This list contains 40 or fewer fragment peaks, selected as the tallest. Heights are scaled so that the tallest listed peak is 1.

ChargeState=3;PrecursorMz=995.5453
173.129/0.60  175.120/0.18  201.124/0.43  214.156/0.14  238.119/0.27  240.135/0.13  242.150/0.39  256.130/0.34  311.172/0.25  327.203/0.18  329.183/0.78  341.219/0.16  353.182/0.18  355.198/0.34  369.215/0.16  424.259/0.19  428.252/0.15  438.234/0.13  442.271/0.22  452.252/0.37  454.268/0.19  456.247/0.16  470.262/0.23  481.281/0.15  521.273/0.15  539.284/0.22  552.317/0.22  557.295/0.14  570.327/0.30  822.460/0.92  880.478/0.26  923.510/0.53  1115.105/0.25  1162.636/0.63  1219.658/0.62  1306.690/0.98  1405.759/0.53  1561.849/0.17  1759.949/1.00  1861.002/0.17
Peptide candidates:
  SLQLGAVSPGTLTPTGVVSGPAATPTAQHLR [99%]
Calculated monoisotopic mass: 2983.6091 Da; Share of listed intensity explained: 90%; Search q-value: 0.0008; Protein's organism: Homo sapiens; Observed mass: 2983.614 Da; Stretches of unproven order: S1-L2, G5-A6, V7-S8, P9-L12, P14-T15, G16-V17, P21-A23, P25-L30
Fragment annotation: {"a2": 173.129, "y1": 175.120, "b2": 201.124, "int. LQ-28": 214.156, "int. PGT-18": 238.119, "int. PAA": 240.135, "int. LQ": 242.150, "int. PGT": 256.130, "b3-18": 311.172, "b3": 329.183, "int. LGAV": 341.219, "int. AVSP": 355.198, "int. PGTL": 369.215, "b4-18": 424.259, "int. PAATP": 438.234, "b4": 442.271, "int. PTGVV": 454.268, "int. PGTLT": 470.262, "b5-18": 481.281, "int. PAATPT": 539.284, "b6-18": 552.317, "b6": 570.327, "y7": 822.460, "y18^2": 880.478, "y8": 923.510, "y23^2": 1115.105, "y11": 1162.636, "y12": 1219.658, "y13": 1306.690, "y14": 1405.759, "y16": 1561.849, "y18": 1759.949, "y19": 1861.002}

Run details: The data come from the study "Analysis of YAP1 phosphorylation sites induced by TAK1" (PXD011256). The sample was taken from Homo sapiens. Conditions of this sample: strain: HEK293T; material: cells; genotype: Flag-YAP with HA-TAK1 overexpression; extract: anti-Flag immunoprecipitate (YAP). The digestion used trypsin. Instrument: LTQ Orbitrap Elite, HCD.